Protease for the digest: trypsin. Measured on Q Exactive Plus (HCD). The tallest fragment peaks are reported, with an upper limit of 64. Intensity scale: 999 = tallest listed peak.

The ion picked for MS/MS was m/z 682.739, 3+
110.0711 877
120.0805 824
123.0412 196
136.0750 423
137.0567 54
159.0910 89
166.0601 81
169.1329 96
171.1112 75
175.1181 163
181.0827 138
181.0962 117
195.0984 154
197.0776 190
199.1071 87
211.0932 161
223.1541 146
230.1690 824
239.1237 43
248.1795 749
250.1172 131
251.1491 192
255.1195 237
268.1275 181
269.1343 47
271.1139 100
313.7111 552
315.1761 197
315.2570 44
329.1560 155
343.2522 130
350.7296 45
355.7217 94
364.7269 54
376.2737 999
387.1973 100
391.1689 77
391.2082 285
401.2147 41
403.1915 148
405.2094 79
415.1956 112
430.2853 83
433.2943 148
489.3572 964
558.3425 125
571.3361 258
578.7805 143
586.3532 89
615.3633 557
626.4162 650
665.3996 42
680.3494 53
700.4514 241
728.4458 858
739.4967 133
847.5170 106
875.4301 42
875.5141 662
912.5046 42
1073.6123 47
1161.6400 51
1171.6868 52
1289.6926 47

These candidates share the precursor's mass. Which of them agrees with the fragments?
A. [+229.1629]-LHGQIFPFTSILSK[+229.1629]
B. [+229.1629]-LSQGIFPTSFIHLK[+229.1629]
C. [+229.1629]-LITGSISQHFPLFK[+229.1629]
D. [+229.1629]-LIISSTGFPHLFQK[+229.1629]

It's B: [+229.1629]-LSQGIFPTSFIHLK[+229.1629].

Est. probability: 99%
Ions assigned:
376.2737: y(1)
489.3572: y(2)
626.4162: y(3)
313.7111: y(3)^2
739.4967: y(4)
1171.6868: y(8)
586.3532: y(8)^2
343.2522: b(1)
430.2853: b(2)
558.3425: b(3)
615.3633: b(4)
728.4458: b(5)
875.5141: b(6)
1073.6123: b(8)
1289.6926: b(10)-18
315.2570: a(1)
700.4514: a(5)
847.5170: a(6)
171.1112: internal GI
181.0962: internal PT-18
199.1071: internal PT
223.1541: internal IH-28
251.1491: internal IH
110.0711: immonium H
120.0805: immonium F
230.1690: cleaved tag